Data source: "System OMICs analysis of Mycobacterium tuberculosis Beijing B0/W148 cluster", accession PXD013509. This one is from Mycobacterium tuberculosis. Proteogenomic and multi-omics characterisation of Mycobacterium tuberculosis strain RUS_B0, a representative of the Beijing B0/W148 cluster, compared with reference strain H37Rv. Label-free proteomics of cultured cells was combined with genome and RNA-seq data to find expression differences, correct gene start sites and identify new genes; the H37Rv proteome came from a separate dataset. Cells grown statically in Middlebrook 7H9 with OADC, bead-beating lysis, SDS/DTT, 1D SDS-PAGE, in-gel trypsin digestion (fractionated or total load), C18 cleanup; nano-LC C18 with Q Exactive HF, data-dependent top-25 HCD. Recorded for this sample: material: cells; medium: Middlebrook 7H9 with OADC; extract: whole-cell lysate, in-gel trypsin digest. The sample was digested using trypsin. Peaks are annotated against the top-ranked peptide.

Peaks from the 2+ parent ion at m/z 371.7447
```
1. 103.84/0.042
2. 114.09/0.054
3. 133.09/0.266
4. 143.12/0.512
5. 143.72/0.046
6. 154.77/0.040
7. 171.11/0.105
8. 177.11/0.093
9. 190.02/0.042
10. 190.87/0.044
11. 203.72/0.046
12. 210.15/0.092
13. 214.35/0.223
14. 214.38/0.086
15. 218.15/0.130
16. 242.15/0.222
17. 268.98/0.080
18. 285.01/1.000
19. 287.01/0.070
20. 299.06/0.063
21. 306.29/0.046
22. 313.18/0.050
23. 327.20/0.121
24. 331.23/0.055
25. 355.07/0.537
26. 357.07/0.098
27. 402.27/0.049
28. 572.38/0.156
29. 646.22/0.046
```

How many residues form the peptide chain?
8 residues in total.

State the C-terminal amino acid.
K, that is, lysine.

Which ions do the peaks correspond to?
143.12 = a2, 171.11 = b2, 218.15 = y2, 242.15 = internal GLA, 331.23 = y3, 402.27 = y4, 572.38 = y6

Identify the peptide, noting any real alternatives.
GIGLAIAK 98%